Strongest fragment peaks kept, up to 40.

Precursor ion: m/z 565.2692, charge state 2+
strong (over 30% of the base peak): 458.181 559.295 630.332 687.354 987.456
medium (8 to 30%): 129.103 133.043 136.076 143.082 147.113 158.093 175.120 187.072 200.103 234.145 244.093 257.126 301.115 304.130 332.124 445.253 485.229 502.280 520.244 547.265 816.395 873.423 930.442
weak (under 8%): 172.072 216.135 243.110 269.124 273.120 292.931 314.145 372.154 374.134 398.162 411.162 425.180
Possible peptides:
- AAGGGEGAGGGAAAR, 99%
Elemental formula: C43H72N18O18
Theoretical neutral mass: 1128.5272 Da
Error: -3.0 ppm
Share of listed intensity explained: 67%
Backbone bonds with an ion: 10 of 14
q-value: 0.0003
Source protein: Tetratricopeptide SHNi-TPR domain-containing protein (A0A8R2ALJ9)
Residues: 200-214
Taxon: Bombyx mori
Measured neutral mass: 1128.524 Da
Fragment matches: y9 (687.354); y7 (559.295); y13 (987.456); y8 (630.332); b2 (143.082); y6 (502.280); y11 (873.423); y10 (816.395); y1 (175.120); y12 (930.442); int(GE) (187.072); y5 (445.253); int(GGE) (244.093); b3 (200.103); int(GGGE) (301.115); y13-H2O^2 (485.229); b4 (257.126); y1-NH3 (158.093); int(AGGG) (243.110); b5 (314.145); int(GGG) (172.072); b6-H2O (425.180)

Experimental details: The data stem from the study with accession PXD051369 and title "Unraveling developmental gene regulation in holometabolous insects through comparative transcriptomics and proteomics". The biological material was derived from Bombyx mori. Sample details: material: whole animal; time: pupa, day 3 post-pupation; stage: pupa. For digestion, trypsin was used. Tandem mass spectra were obtained on Orbitrap Exploris 480 by means of HCD fragmentation.